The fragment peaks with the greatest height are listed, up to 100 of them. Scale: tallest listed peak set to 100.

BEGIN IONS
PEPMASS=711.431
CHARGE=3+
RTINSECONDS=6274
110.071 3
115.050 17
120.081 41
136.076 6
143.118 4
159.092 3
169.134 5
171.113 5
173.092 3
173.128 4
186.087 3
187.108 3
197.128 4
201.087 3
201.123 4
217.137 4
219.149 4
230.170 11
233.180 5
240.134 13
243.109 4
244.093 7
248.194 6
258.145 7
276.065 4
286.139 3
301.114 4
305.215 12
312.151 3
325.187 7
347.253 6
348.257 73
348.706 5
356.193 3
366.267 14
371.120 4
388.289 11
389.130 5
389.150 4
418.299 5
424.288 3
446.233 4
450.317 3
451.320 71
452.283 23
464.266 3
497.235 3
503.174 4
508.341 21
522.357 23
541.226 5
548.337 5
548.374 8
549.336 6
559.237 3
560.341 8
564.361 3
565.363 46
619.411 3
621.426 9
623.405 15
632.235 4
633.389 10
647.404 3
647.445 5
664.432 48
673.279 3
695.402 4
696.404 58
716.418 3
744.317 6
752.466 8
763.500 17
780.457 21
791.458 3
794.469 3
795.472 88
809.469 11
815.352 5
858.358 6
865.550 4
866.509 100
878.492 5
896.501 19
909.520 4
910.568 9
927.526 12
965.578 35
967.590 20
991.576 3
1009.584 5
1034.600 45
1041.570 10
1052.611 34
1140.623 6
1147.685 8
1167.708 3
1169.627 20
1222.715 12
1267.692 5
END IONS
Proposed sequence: (tmtpro)-FPFVAVSIGFVVNK(tmtpro) (prob. 0.99)
Mods: a TMTpro tag on the N-terminus and a TMTpro tag on K14
Formula: C92[13C]14H164N18[15N]4O23
Explained intensity: 57%
Cleavages seen: 13 of 13
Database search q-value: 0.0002
Source protein: Inositol monophosphatase 1 (Impa1, P97697)
Protein positions: 102-115
Organism: Rattus norvegicus
Residues whose order the peaks leave open: none
Annotated peaks:
m/z 120.08: imm(F)
m/z 143.12: int. VA-CO
m/z 171.11: int. VA
m/z 173.13: int. SI-CO
m/z 187.11: int. VS
m/z 201.12: int. SI
m/z 240.13: int. AVS-H2O
m/z 258.15: int. AVS
m/z 305.22: intact tag
m/z 424.29: a1
m/z 451.32: y1
m/z 452.28: b1
m/z 548.34: y2-NH3
m/z 549.34: b2
m/z 565.36: y2
m/z 647.40: y3-NH3
m/z 664.43: y3
m/z 696.40: b3
m/z 763.50: y4
m/z 795.47: b4
m/z 866.51: b5
m/z 910.57: y5
m/z 965.58: b6
m/z 967.59: y6
m/z 1034.60: b7-H2O
m/z 1052.61: b7
m/z 1147.69: b8-H2O
m/z 1167.71: y8
m/z 1222.72: b9

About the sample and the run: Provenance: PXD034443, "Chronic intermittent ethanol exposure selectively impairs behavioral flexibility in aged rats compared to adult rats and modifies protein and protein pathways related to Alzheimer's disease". Sample species: Rattus norvegicus. The sample: material: hippocampus; time: young adult (8 weeks old at start); tmt mix: ethanol gavage and water gavage rats; fraction: 12. enzyme=trypsin. The experiment used Q Exactive HF as its mass spectrometer.